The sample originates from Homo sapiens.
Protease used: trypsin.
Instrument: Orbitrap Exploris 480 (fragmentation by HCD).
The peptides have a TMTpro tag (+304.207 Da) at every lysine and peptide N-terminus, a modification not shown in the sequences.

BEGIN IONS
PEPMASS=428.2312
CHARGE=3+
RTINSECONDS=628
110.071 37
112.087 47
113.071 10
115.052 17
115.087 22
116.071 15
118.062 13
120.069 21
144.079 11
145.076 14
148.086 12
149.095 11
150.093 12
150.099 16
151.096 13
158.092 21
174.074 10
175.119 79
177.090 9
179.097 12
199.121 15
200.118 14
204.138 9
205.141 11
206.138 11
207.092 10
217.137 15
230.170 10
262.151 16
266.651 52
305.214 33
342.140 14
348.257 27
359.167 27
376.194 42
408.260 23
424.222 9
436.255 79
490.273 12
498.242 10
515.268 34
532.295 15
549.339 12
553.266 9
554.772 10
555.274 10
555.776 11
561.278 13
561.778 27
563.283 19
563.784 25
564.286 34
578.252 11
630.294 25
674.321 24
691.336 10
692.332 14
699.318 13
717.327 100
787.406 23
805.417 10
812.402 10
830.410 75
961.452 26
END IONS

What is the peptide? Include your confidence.
MISDRNSR, probability 99%

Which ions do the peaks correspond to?
112.087: imm(R-NH3)
158.092: y1-NH3
175.119: y1
262.151: y2
266.651: y4²⁺
305.214: cleaved tag
359.167: y3-NH3
376.194: y3
408.260: a1
424.222: y7²⁺
436.255: b1
515.268: y4-NH3
532.295: y4
549.339: b2
630.294: y5-NH3
717.327: y6-NH3
830.410: y7-NH3

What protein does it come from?
RNA-binding protein 39 (RBM39, Q14498), residues 184 to 191.

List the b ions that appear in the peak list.
b1 and b2.

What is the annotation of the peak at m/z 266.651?
m/z: 266.651 | Ion: y4²⁺ | Description: the last 4 residues (RNSR), charge 2+